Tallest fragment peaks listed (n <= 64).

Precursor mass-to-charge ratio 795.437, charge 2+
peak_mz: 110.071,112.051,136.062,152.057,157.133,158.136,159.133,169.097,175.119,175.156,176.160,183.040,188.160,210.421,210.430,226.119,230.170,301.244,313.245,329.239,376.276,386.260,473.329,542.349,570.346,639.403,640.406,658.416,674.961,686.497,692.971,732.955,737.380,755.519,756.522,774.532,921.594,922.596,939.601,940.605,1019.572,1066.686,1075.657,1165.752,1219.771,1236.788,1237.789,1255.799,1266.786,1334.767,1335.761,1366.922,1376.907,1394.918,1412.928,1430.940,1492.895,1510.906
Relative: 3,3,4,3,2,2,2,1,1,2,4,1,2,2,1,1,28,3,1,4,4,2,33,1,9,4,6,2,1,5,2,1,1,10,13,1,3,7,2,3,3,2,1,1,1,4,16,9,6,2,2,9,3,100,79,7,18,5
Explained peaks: y1 = 376.276; y2 = 473.329; y4 = 737.380; b1 = 329.239; b2 = 686.497; y3-H3PO4 = 542.349; y4-H3PO4 = 639.403; b3-H3PO4 = 755.519; b5-H3PO4 = 1019.572; a1 = 301.244; cleaved tag = 230.170
Possible sequences: {"(tmt)-VK(tmt)S(ph)PS(ph)PK(tmt)": "90%"}
PTMs: a TMT 6/10/11-plex tag on the N-terminus, a TMT 6/10/11-plex tag on K2, phosphorylation on S3, phosphorylation on S5 and a TMT 6/10/11-plex tag on K7
Formula: C57[13C]12H121N12[15N]3O22P2
Calculated monoisotopic mass: 1588.8599 Da
Share of listed intensity explained: 21%
Cleavages seen: 5 of 6
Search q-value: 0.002
Protein: U2 snRNP-associated SURP motif-containing protein (U2SURP, O15042)
Protein positions: 944-950
Neutral mass: 1588.859 Da

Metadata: Biological source: Homo sapiens. Sample conditions: strain: SPC2 induced pluripotent stem cell line; material: iPSC-derived alveolar epithelial type 2 cells; time: day 113 of differentiation; medium: CK+DCI medium, 3D Matrigel alveolospheres. Digestion of the proteins employed trypsin. Note that the instrument was Q Exactive HF-X. Fragments with a clear isotope pattern were recalculated as singly charged ions.